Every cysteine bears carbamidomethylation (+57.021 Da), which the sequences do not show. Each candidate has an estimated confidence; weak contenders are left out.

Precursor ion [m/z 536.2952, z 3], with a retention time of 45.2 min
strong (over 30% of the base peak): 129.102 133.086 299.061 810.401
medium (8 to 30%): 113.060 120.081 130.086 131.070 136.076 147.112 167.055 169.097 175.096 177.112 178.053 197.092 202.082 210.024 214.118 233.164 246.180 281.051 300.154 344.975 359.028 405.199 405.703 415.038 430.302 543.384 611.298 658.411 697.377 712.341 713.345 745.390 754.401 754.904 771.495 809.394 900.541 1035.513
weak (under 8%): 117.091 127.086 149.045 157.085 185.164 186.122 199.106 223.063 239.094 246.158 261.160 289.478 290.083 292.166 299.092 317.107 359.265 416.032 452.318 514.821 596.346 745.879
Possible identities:
1. VNSDYKELDIAIVK 0.99
Modified residues: none
Molecular formula: C72H119N17O24
Precursor error: +1.5 ppm
Intensity explained: 35%
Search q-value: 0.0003
Neutral mass: 1605.864 Da
Residues whose order the peaks leave open: S3-D4
Annotation:
129.102 → y1-18
130.086 → y1-17
136.076 → imm Y
147.112 → y1
186.122 → a2
197.092 → b2-17
214.118 → b2
246.180 → y2
300.154 → int DIA
317.107 → int NSD
359.265 → y3
430.302 → y4
514.821 → y9^2
543.384 → y5
596.346 → y10^2
658.411 → y6
697.377 → y12^2
745.390 → y13-18^2
754.401 → y13^2
754.904 → y13^2 13C
771.495 → y7
900.541 → y8

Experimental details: The biological source of the sample is Arabidopsis thaliana. Conditions of this sample: strain: Col-0; material: seedlings; time: 2 weeks old. The digest was prepared with trypsin. Spectra from Q Exactive, fragmentation method HCD.